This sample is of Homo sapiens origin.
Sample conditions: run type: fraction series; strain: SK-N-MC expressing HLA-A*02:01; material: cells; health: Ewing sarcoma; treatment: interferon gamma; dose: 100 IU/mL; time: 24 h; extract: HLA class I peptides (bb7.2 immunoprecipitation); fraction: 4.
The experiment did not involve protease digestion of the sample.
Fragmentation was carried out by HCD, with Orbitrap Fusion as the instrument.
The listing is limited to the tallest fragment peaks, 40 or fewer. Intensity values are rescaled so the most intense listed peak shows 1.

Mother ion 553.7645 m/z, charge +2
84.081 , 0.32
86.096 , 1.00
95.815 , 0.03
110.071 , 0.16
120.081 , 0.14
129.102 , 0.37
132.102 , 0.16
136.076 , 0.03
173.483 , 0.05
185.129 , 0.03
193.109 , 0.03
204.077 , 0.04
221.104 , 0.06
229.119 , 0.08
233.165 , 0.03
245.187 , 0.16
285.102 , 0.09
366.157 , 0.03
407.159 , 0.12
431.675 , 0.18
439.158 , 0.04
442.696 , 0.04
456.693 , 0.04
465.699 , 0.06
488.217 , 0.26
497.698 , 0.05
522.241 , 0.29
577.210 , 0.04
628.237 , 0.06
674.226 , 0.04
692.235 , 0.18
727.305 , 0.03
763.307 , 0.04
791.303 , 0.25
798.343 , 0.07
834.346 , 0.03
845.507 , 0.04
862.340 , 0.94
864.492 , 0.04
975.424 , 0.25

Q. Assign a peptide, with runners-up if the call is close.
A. HM[Oxidation]YEDVALI
Conf.: very strong

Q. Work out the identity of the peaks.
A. 132.102 = y1 +I, 245.187 = y2 +L, 285.102 = b2 +HM[Oxidation], 577.210 = b4 +YE, 692.235 = b5 +D, 791.303 = b6 +V, 862.340 = b7 +A, 431.675 = b7(2+), 975.424 = b8 +L, 488.217 = b8(2+), 221.104 = b2-CH4SO, 628.237 = b5-CH4SO, 674.226 = b5-H2O, 727.305 = b6-CH4SO, 798.343 = b7-CH4SO, 763.307 = a6, 834.346 = a7, 185.129 = internal AL, 86.096 = immonium L/I, 110.071 = immonium H, 136.076 = immonium Y

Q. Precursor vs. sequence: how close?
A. Since the calculated m/z is 553.7630, the error works out to +2.8 ppm.

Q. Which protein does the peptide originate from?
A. DENN domain-containing protein 5A (DENND5A, Q6IQ26), residues 1246 to 1254.

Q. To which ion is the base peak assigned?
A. m/z 86.096: immonium L/I, the immonium ion of leucine or isoleucine.

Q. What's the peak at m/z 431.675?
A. Assignment for m/z 431.675: b7(2+), i.e. the first 7 residues (HMYEDVA), charge 2+.